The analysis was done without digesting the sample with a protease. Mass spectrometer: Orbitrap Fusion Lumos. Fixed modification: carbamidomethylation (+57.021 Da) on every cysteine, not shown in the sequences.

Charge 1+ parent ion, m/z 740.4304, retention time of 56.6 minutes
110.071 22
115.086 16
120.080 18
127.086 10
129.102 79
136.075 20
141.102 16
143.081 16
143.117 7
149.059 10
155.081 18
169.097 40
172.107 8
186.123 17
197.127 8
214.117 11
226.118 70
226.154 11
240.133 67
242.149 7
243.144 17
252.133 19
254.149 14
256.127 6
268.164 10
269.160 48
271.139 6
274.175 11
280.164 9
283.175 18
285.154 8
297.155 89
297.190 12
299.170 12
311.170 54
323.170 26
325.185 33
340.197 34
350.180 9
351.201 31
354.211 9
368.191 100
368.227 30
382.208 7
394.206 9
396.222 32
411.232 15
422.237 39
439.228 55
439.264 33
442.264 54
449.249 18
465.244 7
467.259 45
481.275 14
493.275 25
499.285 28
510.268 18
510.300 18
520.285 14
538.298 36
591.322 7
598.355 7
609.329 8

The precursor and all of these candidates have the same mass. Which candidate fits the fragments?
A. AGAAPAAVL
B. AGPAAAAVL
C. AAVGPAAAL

The answer is AAVGPAAAL, option C. Looking at matched b and y ions, we get 5 for A, 6 for B and 11 for C.

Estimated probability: 95%
Peak identities:
115.09  a2
143.08  b2
242.15  b3
274.18  y3
299.17  b4
368.23  a5
396.22  b5
439.26  a6
442.26  y5
449.25  b6-H2O
467.26  b6
499.29  y6
510.30  a7
520.29  b7-H2O
538.30  b7
591.32  b8-H2O
598.36  y7
609.33  b8